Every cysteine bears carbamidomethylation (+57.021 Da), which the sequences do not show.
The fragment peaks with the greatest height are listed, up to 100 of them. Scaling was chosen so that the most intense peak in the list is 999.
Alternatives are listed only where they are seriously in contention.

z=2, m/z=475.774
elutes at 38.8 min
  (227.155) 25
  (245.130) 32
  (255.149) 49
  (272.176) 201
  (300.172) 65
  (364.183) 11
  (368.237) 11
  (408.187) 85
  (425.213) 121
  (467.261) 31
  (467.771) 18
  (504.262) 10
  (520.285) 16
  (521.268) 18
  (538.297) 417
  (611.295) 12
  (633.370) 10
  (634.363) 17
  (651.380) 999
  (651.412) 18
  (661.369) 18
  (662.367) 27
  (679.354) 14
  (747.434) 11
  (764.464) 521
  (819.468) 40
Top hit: WLILYSR
Est. probability: 0.99
PTMs: none | Molecular formula: C47H71N11O10 | Monoisotopic mass: 949.5385 Da | Intensity explained: 90% | Backbone bonds with an ion: 4 of 6 | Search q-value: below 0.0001 | Observed mass: 949.533 Da | Order taken from the database: Y5-R7
Ion assignments: 272.176 a2; 300.172 b2; 364.183 internal LYS; 408.187 y3-17; 425.213 y3; 467.261 precursor-17^2; 520.285 y4-18; 521.268 y4-17; 538.297 y4; 633.370 y5-18; 651.380 y5; 747.434 y6-17; 764.464 y6

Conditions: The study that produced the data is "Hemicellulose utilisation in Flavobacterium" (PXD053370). Material from Flavobacterium sp. F52 was analysed. Recorded for this sample: material: whole cells; medium: minimal A medium with glucose. The protease used was trypsin. Note that the instrument was Orbitrap Fusion.